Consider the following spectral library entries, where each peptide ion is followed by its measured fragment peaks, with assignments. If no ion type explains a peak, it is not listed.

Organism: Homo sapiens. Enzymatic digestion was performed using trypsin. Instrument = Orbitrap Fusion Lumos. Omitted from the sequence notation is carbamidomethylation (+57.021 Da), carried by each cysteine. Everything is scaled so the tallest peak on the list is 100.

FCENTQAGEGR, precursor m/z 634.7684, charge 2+
120.080 | 43 (F immonium) / 133.043 | 3 (C(cam) immonium) / 175.118 | 7 (y1+) / 232.140 | 19 (y2+) / 262.083 | 3 (internal CE-CO) /
280.112 | 11 (a2+) / 290.080 | 12 (internal CE) / 308.106 | 40 (b2+) / 418.204 | 24 (y4+) / 437.153 | 6 (b3+) /
489.242 | 38 (y5+) / 552.235 | 4 (y10-H2O++) / 552.727 | 5 (y10-NH3++) / 561.234 | 13 (y10++) / 600.270 | 5 (y6-NH3+) /
617.297 | 27 (y6+) / 718.350 | 37 (y7+) / 814.380 | 7 (y8-H2O+) / 815.371 | 11 (y8-NH3+) / 832.391 | 56 (y8+) /
943.423 | 15 (y9-H2O+) / 944.409 | 24 (y9-NH3+) / 961.431 | 100 (y9+) / 1121.459 | 11 (y10+)
Reliability: confident

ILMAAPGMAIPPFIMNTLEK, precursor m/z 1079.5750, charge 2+
199.180 | 5 (a2+) / 203.084 | 3 (internal MA) / 217.136 | 2 (internal LM-CO) / 227.175 | 10 (b2+) / 245.130 | 4 (internal LM) /
274.121 | 9 (internal MAA) / 286.121 | 8 (internal PGM) / 316.168 | 10 (internal LMA) / 342.181 | 4 (internal PPF) / 357.158 | 25 (internal APGM) /
358.215 | 8 (b3+) / 387.205 | 15 (internal LMAA) / 429.253 | 5 (b4+) / 455.266 | 9 (internal IPPF) / 470.242 | 12 (internal PGMAI) /
472.295 | 4 (a5+) / 500.291 | 4 (b5+) / 567.293 | 2 (internal PGMAIP) / 586.306 | 4 (y10-H2O++) / 595.321 | 2 (y10++) /
604.328 | 3 (y5+) / 654.360 | 2 (b7+) / 700.348 | 5 (internal PPFIMN) / 735.371 | 5 (y6+) / 785.402 | 3 (b8+) /
848.452 | 3 (y7+) / 856.438 | 4 (b9+) / 995.519 | 2 (y8+) / 1092.571 | 7 (y9+) / 1171.612 | 6 (y10-H2O+) /
1172.609 | 8 (y10-H2O+ isotope) / 1189.625 | 100 (y10+) / 1302.707 | 8 (y11+) / 1373.745 | 5 (y12+) / 1561.808 | 2 (y14+) /
1658.858 | 21 (y15+)
Reliability: confident

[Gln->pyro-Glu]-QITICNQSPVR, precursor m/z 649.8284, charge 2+
133.042 | 3 (C(cam) immonium) / 175.118 | 8 (y1+) / 187.143 | 16 (internal IT-CO) / 197.128 | 5 (a2+) / 215.138 | 6 (internal IT) /
225.122 | 2 (b2+) / 275.080 | 3 (internal CN) / 298.177 | 2 (a3+) / 308.160 | 7 (b3-H2O+) / 326.170 | 18 (b3+) /
354.211 | 2 (y3-NH3+) / 371.239 | 19 (y3+) / 403.139 | 3 (internal CNQ) / 411.260 | 9 (a4+) / 421.245 | 9 (b4-H2O+) /
422.191 | 3 (y7-NH3++) / 430.702 | 4 (y7++) / 439.254 | 7 (b4+) / 458.271 | 22 (y4+) / 586.327 | 11 (y5+) /
683.349 | 3 (y6-NH3+) / 700.372 | 37 (y6+) / 841.380 | 3 (b7+) / 843.376 | 14 (y7-NH3+) / 860.403 | 100 (y7+) /
973.484 | 13 (y8+) / 1074.533 | 4 (y9+)
Reliability: confident